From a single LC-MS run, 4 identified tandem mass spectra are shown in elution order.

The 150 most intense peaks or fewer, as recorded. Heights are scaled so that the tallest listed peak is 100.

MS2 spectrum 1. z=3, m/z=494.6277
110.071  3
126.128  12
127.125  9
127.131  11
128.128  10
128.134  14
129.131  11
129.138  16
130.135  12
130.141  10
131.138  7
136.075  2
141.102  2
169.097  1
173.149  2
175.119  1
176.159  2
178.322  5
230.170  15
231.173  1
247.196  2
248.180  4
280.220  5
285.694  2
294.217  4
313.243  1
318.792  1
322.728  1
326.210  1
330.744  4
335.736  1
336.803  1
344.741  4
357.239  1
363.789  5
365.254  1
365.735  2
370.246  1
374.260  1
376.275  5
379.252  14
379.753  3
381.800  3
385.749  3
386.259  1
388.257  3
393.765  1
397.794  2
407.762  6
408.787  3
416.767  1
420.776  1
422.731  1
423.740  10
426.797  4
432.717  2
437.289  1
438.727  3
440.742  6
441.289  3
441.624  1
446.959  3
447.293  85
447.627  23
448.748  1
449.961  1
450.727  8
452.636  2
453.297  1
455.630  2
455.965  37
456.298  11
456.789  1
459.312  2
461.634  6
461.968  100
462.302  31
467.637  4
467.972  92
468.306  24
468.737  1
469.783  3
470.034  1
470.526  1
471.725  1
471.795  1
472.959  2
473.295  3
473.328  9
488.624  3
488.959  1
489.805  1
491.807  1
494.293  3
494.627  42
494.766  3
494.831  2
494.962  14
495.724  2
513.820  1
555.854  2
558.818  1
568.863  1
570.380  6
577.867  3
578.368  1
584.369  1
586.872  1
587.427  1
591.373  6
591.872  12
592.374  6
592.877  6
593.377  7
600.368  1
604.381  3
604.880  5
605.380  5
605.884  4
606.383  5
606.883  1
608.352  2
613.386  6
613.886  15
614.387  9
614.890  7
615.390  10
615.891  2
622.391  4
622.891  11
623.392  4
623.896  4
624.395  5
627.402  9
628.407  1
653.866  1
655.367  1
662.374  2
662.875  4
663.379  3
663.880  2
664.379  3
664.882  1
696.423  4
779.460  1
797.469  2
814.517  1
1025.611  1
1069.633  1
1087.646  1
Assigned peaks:
| m/z | ion |
|---|---|
| 376.275 | y1 |
| 473.328 | y2 |
| 570.380 | y3 |
| 285.694 | y3^2 |
| 627.402 | y4 |
| 587.427 | b1 |
| 294.217 | b1^2 |
| 344.741 | b2^2 |
| 696.423 | y5-H3PO4 |
| 797.469 | y6-H3PO4 |
| 335.736 | b2-H2O^2 |
| 379.252 | b3-H3PO4^2 |
| 814.517 | b4-H3PO4 |
| 407.762 | b4-H3PO4^2 |
| 461.968 | precursor-H3PO4^3 |
| 488.624 | precursor-H2O^3 |
| 494.627 | precursor^3 |
| 230.170 | cleaved tag |
| 126.128 | tag reporter |
| 127.125 | tag reporter |
| 127.131 | tag reporter |
| 128.128 | tag reporter |
| 128.134 | tag reporter |
| 129.131 | tag reporter |
| 129.138 | tag reporter |
| 130.135 | tag reporter |
| 130.141 | tag reporter |
| 131.138 | tag reporter |
| 231.173 | cleaved tag+i |
| 379.753 | b3-H3PO4^2+i |
| 462.302 | precursor-H3PO4^3+i |
| 488.959 | precursor-H2O^3+i |
| 494.962 | precursor^3+i |
| 628.407 | y4+i |
What it could be:
#1 (tmt)-K(tmt)TS(ph)GPPK(tmt)	85%
#2 (tmt)-K(tmt)T(ph)SGPPK(tmt)	15%

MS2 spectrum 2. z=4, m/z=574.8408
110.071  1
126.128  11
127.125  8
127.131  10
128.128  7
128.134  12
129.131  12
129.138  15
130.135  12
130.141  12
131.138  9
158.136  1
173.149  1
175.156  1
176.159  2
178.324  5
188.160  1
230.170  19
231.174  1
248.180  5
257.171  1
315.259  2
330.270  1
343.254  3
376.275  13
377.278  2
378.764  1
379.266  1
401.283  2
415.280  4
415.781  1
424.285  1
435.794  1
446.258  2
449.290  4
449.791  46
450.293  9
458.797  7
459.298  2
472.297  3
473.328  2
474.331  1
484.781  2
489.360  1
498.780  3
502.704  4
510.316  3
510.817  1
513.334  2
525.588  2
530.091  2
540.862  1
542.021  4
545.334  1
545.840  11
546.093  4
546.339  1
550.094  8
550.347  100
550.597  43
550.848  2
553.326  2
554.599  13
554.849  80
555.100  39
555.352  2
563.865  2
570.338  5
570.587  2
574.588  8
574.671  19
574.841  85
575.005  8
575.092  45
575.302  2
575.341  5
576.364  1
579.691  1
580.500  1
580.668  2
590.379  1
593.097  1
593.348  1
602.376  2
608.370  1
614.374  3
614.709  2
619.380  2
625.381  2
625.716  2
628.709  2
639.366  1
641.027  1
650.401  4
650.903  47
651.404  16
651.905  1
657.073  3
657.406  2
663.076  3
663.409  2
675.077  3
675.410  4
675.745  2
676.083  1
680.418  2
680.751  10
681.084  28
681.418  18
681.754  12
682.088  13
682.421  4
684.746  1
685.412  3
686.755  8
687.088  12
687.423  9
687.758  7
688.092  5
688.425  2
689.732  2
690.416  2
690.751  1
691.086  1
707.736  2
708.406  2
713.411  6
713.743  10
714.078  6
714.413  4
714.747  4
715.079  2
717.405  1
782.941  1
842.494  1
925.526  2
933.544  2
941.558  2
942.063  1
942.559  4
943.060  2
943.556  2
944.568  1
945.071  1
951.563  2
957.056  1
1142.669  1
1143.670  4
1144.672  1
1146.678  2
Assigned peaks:
| m/z | ion |
|---|---|
| 376.275 | y1 |
| 510.316 | y5^2 |
| 602.376 | y7^2 |
| 650.903 | y8^2 |
| 343.254 | b1 |
| 472.297 | b2 |
| 415.280 | b3^2 |
| 498.780 | b4^2 |
| 639.366 | b7^2 |
| 641.027 | b11^3 |
| 685.412 | y9-H3PO4^2 |
| 449.791 | b4-H3PO4^2 |
| 590.379 | b7-H3PO4^2 |
| 315.259 | a1 |
| 550.347 | precursor-H3PO4^4 |
| 570.338 | precursor-H2O^4 |
| 570.587 | precursor-NH3^4 |
| 574.841 | precursor^4 |
| 230.170 | cleaved tag |
| 126.128 | tag reporter |
| 127.125 | tag reporter |
| 127.131 | tag reporter |
| 128.128 | tag reporter |
| 128.134 | tag reporter |
| 129.131 | tag reporter |
| 129.138 | tag reporter |
| 130.135 | tag reporter |
| 130.141 | tag reporter |
| 131.138 | tag reporter |
| 231.174 | cleaved tag+i |
| 377.278 | y1+i |
| 415.781 | b3^2+i |
| 450.293 | b4-H3PO4^2+i |
| 510.817 | y5^2+i |
| 550.597 | precursor-H3PO4^4+i |
| 550.848 | precursor-H3PO4^4+2i |
| 575.092 | precursor^4+i |
| 575.341 | precursor^4+2i |
| 651.404 | y8^2+i |
| 651.905 | y8^2+2i |
What it could be:
#1 (tmt)-LEK(tmt)S(ph)PLAGNK(tmt)DK(tmt)	99%

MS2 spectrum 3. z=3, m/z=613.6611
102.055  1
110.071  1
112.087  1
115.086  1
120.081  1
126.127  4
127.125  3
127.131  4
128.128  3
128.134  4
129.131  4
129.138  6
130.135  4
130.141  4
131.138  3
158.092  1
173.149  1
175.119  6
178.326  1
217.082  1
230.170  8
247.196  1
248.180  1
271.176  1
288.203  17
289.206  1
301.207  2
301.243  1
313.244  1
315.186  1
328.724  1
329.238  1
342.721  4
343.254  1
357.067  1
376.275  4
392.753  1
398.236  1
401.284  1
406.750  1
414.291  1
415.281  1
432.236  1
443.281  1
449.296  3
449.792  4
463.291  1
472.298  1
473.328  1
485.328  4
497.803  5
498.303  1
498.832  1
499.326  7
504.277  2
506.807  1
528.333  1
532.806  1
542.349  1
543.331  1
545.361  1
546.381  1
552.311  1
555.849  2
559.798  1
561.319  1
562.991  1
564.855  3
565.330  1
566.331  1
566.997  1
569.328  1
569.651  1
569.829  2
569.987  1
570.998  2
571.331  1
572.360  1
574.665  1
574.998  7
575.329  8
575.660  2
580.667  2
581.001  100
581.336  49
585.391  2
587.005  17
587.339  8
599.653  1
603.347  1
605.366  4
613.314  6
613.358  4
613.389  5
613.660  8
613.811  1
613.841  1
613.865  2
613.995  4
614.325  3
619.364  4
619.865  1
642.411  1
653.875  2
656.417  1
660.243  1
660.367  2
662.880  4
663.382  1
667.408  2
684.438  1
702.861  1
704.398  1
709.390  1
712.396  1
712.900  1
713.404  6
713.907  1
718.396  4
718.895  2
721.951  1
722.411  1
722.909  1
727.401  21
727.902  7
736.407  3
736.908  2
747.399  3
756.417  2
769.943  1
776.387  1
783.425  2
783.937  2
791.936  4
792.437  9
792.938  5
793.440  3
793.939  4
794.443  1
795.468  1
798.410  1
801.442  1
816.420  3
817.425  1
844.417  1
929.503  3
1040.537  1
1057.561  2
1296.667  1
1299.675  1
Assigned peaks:
| m/z | ion |
|---|---|
| 175.119 | y1 |
| 288.203 | y2 |
| 504.277 | y4 |
| 603.347 | y5 |
| 660.367 | y6 |
| 747.399 | y7 |
| 301.207 | b1 |
| 414.291 | b2 |
| 528.333 | b3 |
| 684.438 | b4 |
| 342.721 | b4^2 |
| 406.750 | b5^2 |
| 463.291 | b6^2 |
| 776.387 | b12^2 |
| 158.092 | y1-NH3 |
| 271.176 | y2-NH3 |
| 816.420 | y8-H3PO4 |
| 929.503 | y9-H3PO4 |
| 1057.561 | y10-H3PO4 |
| 667.408 | b4-NH3 |
| 795.468 | b5-NH3 |
| 398.236 | b5-NH3^2 |
| 497.803 | b7-H3PO4^2 |
| 569.829 | b9-H3PO4^2 |
| 619.364 | b10-H3PO4^2 |
| 662.880 | b11-H3PO4^2 |
| 702.861 | b11-H2O^2 |
| 727.401 | b12-H3PO4^2 |
| 783.937 | b13-H3PO4^2 |
| 581.001 | precursor-H3PO4^3 |
| 613.660 | precursor^3 |
| 217.082 | int SE |
| 102.055 | E immonium |
| 112.087 | R-NH3 immonium |
| 230.170 | cleaved tag |
| 126.127 | tag reporter |
| 127.125 | tag reporter |
| 127.131 | tag reporter |
| 128.128 | tag reporter |
| 128.134 | tag reporter |
| 129.131 | tag reporter |
| 129.138 | tag reporter |
| 130.135 | tag reporter |
| 130.141 | tag reporter |
| 131.138 | tag reporter |
| 289.206 | y2+i |
| 498.303 | b7-H3PO4^2+i |
| 581.336 | precursor-H3PO4^3+i |
| 619.865 | b10-H3PO4^2+i |
| 663.382 | b11-H3PO4^2+i |
| 727.902 | b12-H3PO4^2+i |
| 817.425 | y8-H3PO4+i |
What it could be:
#1 (tmt)-ALNRQLS(ph)SGVSEIR	99%

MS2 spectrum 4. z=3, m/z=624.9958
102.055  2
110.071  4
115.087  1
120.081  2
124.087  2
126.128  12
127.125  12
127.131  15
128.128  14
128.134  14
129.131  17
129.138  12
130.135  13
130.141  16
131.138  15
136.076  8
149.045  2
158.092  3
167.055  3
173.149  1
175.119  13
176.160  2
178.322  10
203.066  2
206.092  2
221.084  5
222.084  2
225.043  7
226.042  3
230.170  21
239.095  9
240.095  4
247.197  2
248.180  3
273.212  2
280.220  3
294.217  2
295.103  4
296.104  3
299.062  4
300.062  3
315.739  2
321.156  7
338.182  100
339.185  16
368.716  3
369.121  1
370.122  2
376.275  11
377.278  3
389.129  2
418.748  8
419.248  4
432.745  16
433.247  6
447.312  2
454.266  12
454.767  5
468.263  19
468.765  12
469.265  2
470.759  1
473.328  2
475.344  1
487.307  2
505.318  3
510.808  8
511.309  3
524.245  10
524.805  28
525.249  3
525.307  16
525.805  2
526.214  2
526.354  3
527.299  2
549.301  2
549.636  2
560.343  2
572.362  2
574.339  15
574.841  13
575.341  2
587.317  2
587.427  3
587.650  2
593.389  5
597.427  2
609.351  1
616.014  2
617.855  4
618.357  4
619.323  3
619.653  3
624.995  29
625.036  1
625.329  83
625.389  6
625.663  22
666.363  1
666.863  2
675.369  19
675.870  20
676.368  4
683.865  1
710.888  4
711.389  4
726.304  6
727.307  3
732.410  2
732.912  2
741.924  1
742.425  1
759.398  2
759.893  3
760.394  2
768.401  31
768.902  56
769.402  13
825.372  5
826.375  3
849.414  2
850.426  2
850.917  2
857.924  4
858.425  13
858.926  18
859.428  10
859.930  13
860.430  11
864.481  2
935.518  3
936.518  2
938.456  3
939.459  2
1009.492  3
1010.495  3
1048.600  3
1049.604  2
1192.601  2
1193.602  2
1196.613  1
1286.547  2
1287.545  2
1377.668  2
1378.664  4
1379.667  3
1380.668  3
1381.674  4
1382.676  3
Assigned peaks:
| m/z | ion |
|---|---|
| 175.119 | y1 |
| 338.182 | y2 |
| 524.245 | y4 |
| 726.304 | y6 |
| 825.372 | y7 |
| 938.456 | y8 |
| 1009.492 | y9 |
| 1286.547 | y11 |
| 587.427 | b1 |
| 294.217 | b1^2 |
| 368.716 | b2^2 |
| 864.481 | b3 |
| 432.745 | b3^2 |
| 935.518 | b4 |
| 468.263 | b4^2 |
| 1048.600 | b5 |
| 524.805 | b5^2 |
| 574.339 | b6^2 |
| 617.855 | b7^2 |
| 675.369 | b8^2 |
| 710.888 | b9^2 |
| 768.401 | b10^2 |
| 158.092 | y1-NH3 |
| 321.156 | y2-NH3 |
| 666.363 | b8-H2O^2 |
| 759.398 | b10-H2O^2 |
| 759.893 | b10-NH3^2 |
| 619.323 | precursor-NH3^3 |
| 624.995 | precursor^3 |
| 203.066 | int SD |
| 389.129 | int SDAD |
| 136.076 | Y immonium |
| 230.170 | cleaved tag |
| 126.128 | tag reporter |
| 127.125 | tag reporter |
| 127.131 | tag reporter |
| 128.128 | tag reporter |
| 128.134 | tag reporter |
| 129.131 | tag reporter |
| 129.138 | tag reporter |
| 130.135 | tag reporter |
| 130.141 | tag reporter |
| 131.138 | tag reporter |
| 339.185 | y2+i |
| 433.247 | b3^2+i |
| 468.765 | b4^2+i |
| 469.265 | b4^2+2i |
| 525.249 | y4+i |
| 525.307 | b5^2+i |
| 525.805 | b5^2+2i |
| 574.841 | b6^2+i |
| 575.341 | b6^2+2i |
| 618.357 | b7^2+i |
| 619.653 | precursor-NH3^3+i |
| 666.863 | b8-H2O^2+i |
| 675.870 | b8^2+i |
| 676.368 | b8^2+2i |
| 711.389 | b9^2+i |
| 727.307 | y6+i |
| 760.394 | b10-NH3^2+i |
| 768.902 | b10^2+i |
| 769.402 | b10^2+2i |
| 826.375 | y7+i |
| 936.518 | b4+i |
| 939.459 | y8+i |
| 1010.495 | y9+i |
| 1049.604 | b5+i |
| 1287.545 | y11+i |
What it could be:
#1 (tmt)-K(tmt)C(mmts)QALVSDADYR	99%

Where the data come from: The sample analysed here came from Mus musculus. Recorded for this sample: strain: C57BL/6J; material: quadriceps muscle; extract: TiO2 phosphopeptide enrichment (acetyl-lysine flow-through); sex: female; mixed groups: young, aged, aged + Corylin, pooled reference. The proteins had been digested by trypsin. MS/MS acquired on Orbitrap Fusion Lumos.